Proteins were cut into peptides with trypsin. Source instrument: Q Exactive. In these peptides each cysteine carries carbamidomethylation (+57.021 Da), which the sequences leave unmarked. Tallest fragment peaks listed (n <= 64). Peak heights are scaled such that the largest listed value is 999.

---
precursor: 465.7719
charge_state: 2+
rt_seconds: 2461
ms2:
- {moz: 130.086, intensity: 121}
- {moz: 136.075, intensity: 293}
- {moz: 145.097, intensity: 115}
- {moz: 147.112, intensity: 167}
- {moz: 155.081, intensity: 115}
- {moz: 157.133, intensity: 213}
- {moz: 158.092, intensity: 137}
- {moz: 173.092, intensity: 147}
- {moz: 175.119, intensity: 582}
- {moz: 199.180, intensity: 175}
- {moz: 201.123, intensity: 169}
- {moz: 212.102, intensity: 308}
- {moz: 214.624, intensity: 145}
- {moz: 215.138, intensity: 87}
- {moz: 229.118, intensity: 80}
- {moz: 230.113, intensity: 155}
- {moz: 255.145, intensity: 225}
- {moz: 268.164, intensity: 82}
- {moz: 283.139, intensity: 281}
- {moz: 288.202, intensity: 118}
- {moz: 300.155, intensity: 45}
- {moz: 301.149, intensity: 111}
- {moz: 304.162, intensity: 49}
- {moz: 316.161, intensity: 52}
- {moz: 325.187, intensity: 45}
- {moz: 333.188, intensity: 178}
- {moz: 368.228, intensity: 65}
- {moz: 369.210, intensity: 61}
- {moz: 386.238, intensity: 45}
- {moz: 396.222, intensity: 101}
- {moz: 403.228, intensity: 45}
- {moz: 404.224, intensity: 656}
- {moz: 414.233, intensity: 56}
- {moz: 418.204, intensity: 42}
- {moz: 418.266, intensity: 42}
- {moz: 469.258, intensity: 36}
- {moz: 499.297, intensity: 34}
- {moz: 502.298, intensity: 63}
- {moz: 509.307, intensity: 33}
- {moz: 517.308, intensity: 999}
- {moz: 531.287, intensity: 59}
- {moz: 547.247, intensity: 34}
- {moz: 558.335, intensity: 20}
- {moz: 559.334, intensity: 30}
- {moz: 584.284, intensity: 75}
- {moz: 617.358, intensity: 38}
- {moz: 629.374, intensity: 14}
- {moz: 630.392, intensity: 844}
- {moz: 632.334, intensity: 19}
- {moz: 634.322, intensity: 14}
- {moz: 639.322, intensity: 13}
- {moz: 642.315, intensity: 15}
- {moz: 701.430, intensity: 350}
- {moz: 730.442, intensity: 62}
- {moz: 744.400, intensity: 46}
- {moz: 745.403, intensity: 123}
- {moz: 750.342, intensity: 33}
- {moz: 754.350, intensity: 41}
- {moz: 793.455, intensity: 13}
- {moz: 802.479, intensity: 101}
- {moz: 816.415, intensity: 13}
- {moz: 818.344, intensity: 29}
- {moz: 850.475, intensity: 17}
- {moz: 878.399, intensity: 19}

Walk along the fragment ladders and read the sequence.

The uncharged mass of the precursor at m/z 465.7719 (2+) is 929.529 Da.

Series: y; read from: C-terminus; start: water plus a proton (19.018):
y1 175.119: +156.101 = R
y3 333.188: +158.069 = a gap consistent with A + S, or G + T
y4 404.224: +71.036 = A
y5 517.308: +113.084 = L/I
y6 630.392: +113.084 = L/I
y7 701.430: +71.038 = A
y8 802.479: +101.049 = T
Taking the last y ion from MH+ leaves 128.06 = a gap consistent with Q, or A + G

Reading from the N-terminal end, the b series starts at a proton (1.007):
b ion 230.113: +229.106 = a gap consistent with Q + T
b ion 301.149: +71.036 = A
b ion 414.233: +113.084 = L/I

The steps fix [128.06 Da]TALLA[158.069 Da]R, where a mass stands for residues that they leave open. L is written for L/I.

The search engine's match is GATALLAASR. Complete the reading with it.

GA weighs 128.059, for the gap of 128.06.
AS weighs 158.069, for the gap of 158.069.
Total: 929.529 Da calculated, 929.529 Da from the precursor.

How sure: 0.95
Assignments:
ion	m/z
y5	517.308
y6	630.392
y4	404.224
y1	175.119
y7	701.430
b3-H2O	212.102
b4-H2O	283.139
y3	333.188
b3	230.113
internal-AT	173.092
y1-NH3	158.092
internal-AT-H2O	155.081
internal-AT-CO	145.097
b4	301.149
b5-H2O	396.222
y8	802.479
b5	414.233
y3-NH3	316.161
a5	386.238
y5-H2O	499.297
b6-H2O	509.307